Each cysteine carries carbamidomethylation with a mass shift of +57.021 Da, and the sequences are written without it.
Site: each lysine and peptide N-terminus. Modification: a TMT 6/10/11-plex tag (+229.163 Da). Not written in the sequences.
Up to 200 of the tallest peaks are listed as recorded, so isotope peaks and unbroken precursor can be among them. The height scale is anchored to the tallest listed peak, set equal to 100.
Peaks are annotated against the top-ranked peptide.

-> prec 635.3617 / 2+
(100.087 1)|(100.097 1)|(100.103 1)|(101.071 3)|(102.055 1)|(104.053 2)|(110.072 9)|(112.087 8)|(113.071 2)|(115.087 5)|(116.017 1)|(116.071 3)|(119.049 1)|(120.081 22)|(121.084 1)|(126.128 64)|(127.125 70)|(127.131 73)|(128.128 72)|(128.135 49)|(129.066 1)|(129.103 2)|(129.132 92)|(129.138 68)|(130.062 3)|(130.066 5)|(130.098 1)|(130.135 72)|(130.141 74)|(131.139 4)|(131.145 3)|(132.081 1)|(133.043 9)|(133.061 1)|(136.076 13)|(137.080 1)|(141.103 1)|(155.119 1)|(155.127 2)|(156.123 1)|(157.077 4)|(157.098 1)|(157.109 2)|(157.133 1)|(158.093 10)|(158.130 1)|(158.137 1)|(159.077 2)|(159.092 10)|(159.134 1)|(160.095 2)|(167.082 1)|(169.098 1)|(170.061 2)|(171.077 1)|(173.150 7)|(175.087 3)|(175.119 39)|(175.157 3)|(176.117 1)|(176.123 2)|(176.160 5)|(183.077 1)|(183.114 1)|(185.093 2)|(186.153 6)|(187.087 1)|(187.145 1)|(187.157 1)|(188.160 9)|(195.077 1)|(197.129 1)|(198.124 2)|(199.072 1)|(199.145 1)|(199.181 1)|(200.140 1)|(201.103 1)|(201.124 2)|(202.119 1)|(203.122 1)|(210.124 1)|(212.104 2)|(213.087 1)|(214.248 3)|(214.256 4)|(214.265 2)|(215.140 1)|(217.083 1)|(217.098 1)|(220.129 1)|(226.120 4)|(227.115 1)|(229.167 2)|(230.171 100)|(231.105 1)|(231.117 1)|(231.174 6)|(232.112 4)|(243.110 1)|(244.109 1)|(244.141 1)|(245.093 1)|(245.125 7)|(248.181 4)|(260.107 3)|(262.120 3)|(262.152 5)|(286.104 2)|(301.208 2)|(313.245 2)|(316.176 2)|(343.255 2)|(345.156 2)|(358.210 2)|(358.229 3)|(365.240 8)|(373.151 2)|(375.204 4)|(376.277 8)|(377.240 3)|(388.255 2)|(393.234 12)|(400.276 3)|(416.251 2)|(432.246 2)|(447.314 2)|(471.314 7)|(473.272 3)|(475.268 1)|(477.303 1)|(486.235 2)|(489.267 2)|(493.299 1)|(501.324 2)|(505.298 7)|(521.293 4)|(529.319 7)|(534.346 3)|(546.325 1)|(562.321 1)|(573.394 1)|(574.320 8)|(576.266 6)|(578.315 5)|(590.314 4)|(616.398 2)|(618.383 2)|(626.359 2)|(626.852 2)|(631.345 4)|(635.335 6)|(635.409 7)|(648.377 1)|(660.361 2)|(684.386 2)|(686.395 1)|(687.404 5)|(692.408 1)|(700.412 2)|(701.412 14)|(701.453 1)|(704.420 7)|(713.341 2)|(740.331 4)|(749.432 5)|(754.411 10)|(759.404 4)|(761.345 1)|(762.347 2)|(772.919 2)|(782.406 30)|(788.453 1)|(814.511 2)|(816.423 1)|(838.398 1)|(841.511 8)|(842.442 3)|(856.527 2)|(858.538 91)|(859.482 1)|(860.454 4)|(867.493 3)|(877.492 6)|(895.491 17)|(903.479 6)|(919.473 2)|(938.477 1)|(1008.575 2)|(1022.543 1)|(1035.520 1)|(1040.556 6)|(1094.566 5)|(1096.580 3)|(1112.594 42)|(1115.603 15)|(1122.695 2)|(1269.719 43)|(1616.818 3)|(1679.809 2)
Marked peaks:
175.119,y1 +R
262.152,y2 +S
692.408,y6
749.432,y7 +G
877.492,y8 +Q
393.234,b1 +Y
521.293,b2 +Q
578.315,b3 +G
782.406,b5 +GF
895.491,b6 +L
1008.575,b7 +I
157.109,y1-H2O
158.093,y1-NH3
244.141,y2-H2O
245.125,y2-NH3
358.210,y3-NH3
859.482,y8-H2O
365.240,a1
493.299,a2
754.411,a5
867.493,a6
626.359,parent-H2O++
626.852,parent-NH3++
1269.719,parent
243.110,int QGG
262.120,int GGF
375.204,int GGFL
101.071,imm(Q)
112.087,imm(R-NH3)
120.081,imm(F)
136.076,imm(Y)
230.171,intact tag
126.128,tag reporter
127.125,tag reporter
127.131,tag reporter
128.128,tag reporter
128.135,tag reporter
129.132,tag reporter
129.138,tag reporter
130.135,tag reporter
130.141,tag reporter
131.139,tag reporter
131.145,tag reporter
121.084,imm(F) M+1
137.080,imm(Y) M+1
176.123,y1 M+1
231.174,intact tag M+1
Top hit: YQGGFLISR
How sure: confident
PTMs: only the fixed ones | Formula: C56[13C]4H93N14[15N]O15 | Mass error: +0.7 ppm | Matched intensity: 65% | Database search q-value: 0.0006 | Source protein: Puromycin-sensitive aminopeptidase (NPEPPS, P55786) | Protein positions: 842-850 | Taxon: Homo sapiens | Neutral mass: 1268.709 Da | Residues whose order the peaks leave open: G4-F5

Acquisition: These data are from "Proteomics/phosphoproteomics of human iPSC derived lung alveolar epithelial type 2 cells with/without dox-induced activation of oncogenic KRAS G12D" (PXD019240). Sample from Homo sapiens. Sample conditions: strain: iPSC line with NKX2-1 GFP and SFTPC tdTomato reporters; material: iPSC-derived alveolar epithelial type 2 cells; genotype: doxycycline-inducible KRAS G12D in AAVS1; extract: whole proteome; tmt mix: doxycycline vs vehicle. Proteolytic enzyme: trypsin. The experiment used Q Exactive HF-X as its mass spectrometer. The peak lists were processed by MaxQuant, which moves fragments of known charge to their 1+ m/z.